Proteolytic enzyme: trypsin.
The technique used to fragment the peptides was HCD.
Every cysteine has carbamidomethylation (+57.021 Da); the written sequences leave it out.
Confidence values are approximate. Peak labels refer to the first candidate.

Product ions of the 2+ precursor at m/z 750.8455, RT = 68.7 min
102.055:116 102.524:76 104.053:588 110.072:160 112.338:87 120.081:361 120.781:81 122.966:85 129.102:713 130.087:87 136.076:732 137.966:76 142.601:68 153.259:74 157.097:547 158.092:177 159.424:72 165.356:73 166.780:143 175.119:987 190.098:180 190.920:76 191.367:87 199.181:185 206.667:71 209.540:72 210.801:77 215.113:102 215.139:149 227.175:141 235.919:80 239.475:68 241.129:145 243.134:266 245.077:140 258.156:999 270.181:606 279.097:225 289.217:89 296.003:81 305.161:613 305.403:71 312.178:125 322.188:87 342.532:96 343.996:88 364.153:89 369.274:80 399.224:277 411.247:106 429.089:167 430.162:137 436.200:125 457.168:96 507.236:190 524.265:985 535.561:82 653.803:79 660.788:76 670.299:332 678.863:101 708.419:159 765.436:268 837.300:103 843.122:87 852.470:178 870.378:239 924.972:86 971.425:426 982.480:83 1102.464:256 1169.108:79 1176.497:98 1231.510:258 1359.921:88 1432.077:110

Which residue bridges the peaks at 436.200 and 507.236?
That is a gap of 71.036, so it matches alanine (A) (residue mass 71.037).

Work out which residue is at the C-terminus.
Arginine (R).

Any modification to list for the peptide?
Yes, report carbamylation on the N-terminus.

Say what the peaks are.
175.119 y1+, 436.200 y3+, 507.236 y4+, 670.299 y5+, 870.378 y7+, 971.425 y8+, 1102.464 y9+, 1231.510 y10+, 157.097 b1+, 270.181 b2+, 399.224 b3+, 158.092 y1-NH3+, 258.156 y2-H2O+, 129.102 a1+, 215.139 int(IE-CO), 243.134 int(IE), 364.153 int(AEY), 102.055 immonium E, 104.053 immonium M, 136.076 immonium Y

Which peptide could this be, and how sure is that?
(+43.01)-LIEMTAEYACTR (0.99)

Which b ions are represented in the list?
b1, b2 and b3.

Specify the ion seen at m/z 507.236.
m/z 507.236 corresponds to y4+, i.e. the last 4 residues (ACTR), charge 1+.

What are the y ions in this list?
y1, y3, y4, y5, y7, y8, y9 and y10.